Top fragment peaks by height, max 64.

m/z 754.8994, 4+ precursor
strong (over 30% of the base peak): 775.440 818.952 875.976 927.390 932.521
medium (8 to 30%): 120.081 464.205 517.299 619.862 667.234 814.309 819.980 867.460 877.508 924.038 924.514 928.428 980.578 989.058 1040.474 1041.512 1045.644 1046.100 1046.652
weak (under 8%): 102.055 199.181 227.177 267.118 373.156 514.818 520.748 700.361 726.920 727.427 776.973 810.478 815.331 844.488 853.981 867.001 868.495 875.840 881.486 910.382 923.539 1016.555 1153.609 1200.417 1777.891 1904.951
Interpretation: M(+15.99)FENEFLLLLNSPTIPFRIHNRNGK, fairly high, 90%
Modifications: oxidation on M1; Formula: C137H214N38O37S; Theoretical neutral mass: 3015.5753 Da; Precursor mass error: -2.2 ppm; Intensity explained: 64%; Source protein: Active breakpoint cluster region-related protein (ABR, Q12979); Position in protein: 411-435; Protein's organism: Homo sapiens
Fragment annotation: {"y12^2": 726.92, "y13^2": 775.44, "y13^3": 517.30, "y14^2": 818.95, "y15^2": 875.98, "y16^2": 932.52, "y17^2": 989.06, "b5": 667.23, "b6": 814.31, "b7": 927.39, "b8": 1040.47, "y15-17^2": 867.46, "a2": 267.12, "internal LL-28": 199.18, "internal LL": 227.18, "imm(E)": 102.06, "imm(F)": 120.08, "y12^2 M+1": 727.43}

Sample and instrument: The biological material was derived from Homo sapiens. The proteins were cleaved with trypsin. Fragmentation = HCD.